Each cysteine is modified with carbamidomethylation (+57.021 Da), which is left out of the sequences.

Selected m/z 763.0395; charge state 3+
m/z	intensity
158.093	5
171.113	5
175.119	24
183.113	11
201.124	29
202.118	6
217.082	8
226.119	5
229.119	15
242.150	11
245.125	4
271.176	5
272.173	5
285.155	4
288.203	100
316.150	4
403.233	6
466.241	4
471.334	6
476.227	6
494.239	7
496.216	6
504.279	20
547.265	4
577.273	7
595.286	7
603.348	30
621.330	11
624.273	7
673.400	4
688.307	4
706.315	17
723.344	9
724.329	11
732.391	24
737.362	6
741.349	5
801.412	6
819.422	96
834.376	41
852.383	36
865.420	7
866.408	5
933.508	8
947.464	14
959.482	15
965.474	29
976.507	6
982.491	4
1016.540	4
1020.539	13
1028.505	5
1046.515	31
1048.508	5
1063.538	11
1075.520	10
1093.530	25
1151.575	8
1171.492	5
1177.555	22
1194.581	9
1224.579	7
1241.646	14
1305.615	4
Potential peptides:
#1 EVAGHTEQLQMSR[Deamidated]SEVTDLR (near certain)
Chemical formula: C93H155N29O36S
Theoretical neutral mass: 2286.0910 Da
Precursor mass error: +2.5 ppm
Bond coverage: 16 of 19
Ions assigned:
- 288.203: y2
- 819.422: y7
- 834.376: b8-H2O
- 852.383: b8
- 1046.515: y9-NH3
- 603.348: y5
- 965.474: b9
- 201.124: a2
- 1093.530: b10
- 732.391: y6
- 175.119: y1
- 1177.555: y10-NH3
- 504.279: y4
- 706.315: b7-H2O
- 959.482: y8-NH3
- 229.119: b2
- 947.464: b9-H2O
- 1063.538: y9
- 724.329: b7
- 242.150: internal-QL
- 1075.520: b10-H2O
- 1194.581: y10
- 217.082: internal-SE
- 595.286: b6
- 1224.579: b11
- 577.273: b6-H2O
- 494.239: b5
- 202.118: y3++
- 476.227: b5-H2O
- 403.233: y3
- 496.216: internal-HTEQ
- 976.507: y8
- 801.412: y7-H2O
- 158.093: y1-NH3
- 271.176: y2-NH3
- 171.113: internal-VA
- 466.241: a5
- 1305.615: y11-NH3
- 245.125: internal-SR[Deamidated]
- 316.150: internal-SEV
- 547.265: b10++

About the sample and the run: The material is from Homo sapiens. Recorded for this sample: material: colon mucosa biopsy (sigmoid); clinical group: healthy control; method: nanoLC C18, Q Exactive Plus, positive DDA, label-free. Enzyme used for proteolysis: trypsin. The experiment used HCD for fragmentation.